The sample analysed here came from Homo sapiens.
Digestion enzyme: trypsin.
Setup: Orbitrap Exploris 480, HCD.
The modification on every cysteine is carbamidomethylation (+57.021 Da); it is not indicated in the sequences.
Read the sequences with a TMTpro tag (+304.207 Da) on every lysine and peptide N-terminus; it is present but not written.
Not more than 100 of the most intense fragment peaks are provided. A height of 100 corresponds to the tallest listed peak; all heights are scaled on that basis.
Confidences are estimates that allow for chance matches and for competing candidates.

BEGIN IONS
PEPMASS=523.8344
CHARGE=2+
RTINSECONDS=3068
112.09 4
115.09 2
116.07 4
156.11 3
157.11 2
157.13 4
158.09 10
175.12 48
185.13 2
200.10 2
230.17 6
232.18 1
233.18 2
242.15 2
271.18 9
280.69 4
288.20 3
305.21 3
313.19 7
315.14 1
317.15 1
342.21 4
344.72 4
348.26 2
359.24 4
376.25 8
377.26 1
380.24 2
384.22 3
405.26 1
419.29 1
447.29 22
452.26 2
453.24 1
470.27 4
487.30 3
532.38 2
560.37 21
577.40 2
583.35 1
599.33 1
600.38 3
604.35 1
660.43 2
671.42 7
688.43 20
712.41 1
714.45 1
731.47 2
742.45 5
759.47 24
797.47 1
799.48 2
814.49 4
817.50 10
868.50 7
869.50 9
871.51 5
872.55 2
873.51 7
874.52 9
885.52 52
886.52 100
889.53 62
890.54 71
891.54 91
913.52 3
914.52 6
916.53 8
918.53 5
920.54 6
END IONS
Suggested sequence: AAIQALR
Confidence: 50%
Other candidates: AALQAIR, 50%
Annotated peaks (top candidate):
R-17 immonium: 112.09
y1-18: 157.11
y1-17: 158.09
y1: 175.12
y2-17: 271.18
y2: 288.20
whole tag: 305.21
AIQ internal: 313.19
y3-17: 342.21
a1: 348.26
y3: 359.24
b1: 376.25
AIQA internal: 384.22
a2: 419.29
b2: 447.29
y4-17: 470.27
y4: 487.30
a3: 532.38
b3: 560.37
y5-17: 583.35
y5: 600.38
a4: 660.43
y6: 671.42
b4: 688.43
a5: 731.47
b5: 759.47
b6: 872.55